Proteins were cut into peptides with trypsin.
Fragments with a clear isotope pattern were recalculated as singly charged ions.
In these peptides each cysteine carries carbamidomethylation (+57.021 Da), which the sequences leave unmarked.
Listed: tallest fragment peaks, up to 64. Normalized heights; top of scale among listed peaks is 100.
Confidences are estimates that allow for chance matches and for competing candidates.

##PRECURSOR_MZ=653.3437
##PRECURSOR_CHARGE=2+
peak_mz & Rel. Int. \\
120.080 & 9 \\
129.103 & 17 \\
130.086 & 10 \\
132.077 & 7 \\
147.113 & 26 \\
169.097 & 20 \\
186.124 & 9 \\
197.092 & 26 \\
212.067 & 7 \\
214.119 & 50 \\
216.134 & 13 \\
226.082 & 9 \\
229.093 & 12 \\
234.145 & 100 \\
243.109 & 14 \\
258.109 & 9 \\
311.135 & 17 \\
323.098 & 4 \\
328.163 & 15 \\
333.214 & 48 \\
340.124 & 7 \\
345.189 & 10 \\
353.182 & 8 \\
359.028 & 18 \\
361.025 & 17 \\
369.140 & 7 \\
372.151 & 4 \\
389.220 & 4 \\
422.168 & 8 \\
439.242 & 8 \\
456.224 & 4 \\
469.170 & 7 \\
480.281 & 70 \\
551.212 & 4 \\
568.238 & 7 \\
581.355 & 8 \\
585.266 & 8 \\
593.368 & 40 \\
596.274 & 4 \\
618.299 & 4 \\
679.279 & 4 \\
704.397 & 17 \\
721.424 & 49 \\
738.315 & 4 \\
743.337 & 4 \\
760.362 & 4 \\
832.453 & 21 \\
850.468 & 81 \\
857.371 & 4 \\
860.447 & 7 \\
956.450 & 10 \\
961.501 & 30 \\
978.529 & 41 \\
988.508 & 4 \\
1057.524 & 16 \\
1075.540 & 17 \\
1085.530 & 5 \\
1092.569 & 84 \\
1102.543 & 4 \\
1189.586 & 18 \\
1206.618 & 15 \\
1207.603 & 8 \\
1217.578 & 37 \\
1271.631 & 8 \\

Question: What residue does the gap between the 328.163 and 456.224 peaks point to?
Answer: Difference 128.061, in line with glutamine (Q) (residue mass 128.059).

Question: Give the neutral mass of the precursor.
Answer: In daltons, 1304.673, from (m/z − 1.00728) × 2.

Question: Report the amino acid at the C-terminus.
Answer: Lysine, i.e. K.

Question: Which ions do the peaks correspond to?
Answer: 120.080 (imm. F), 129.103 (y1-18), 130.086 (y1-17), 147.113 (y1), 186.124 (a2), 197.092 (b2-17), 214.119 (b2), 216.134 (y2-18), 229.093 (internal-NN), 234.145 (y2), 243.109 (internal-NQ), 258.109 (internal-QE), 311.135 (b3-17), 328.163 (b3), 333.214 (y3), 372.151 (internal-NQE), 389.220 (internal-QLF), 456.224 (b4), 480.281 (y4), 568.238 (b5-17), 585.266 (b5), 593.368 (y5), 704.397 (y6-17), 721.424 (y6), 832.453 (y7-18), 850.468 (y7), 956.450 (b8-17), 961.501 (y8-17), 978.529 (y8), 1075.540 (y9-17), 1092.569 (y9), 1189.586 (y10-17), 1206.618 (y10)

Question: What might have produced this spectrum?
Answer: VNNQEQLFVSK
ID confidence: 99%

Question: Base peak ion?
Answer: The peak at m/z 234.145 is y2: the last 2 residues (SK), charge 1+.

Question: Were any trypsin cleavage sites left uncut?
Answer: None present.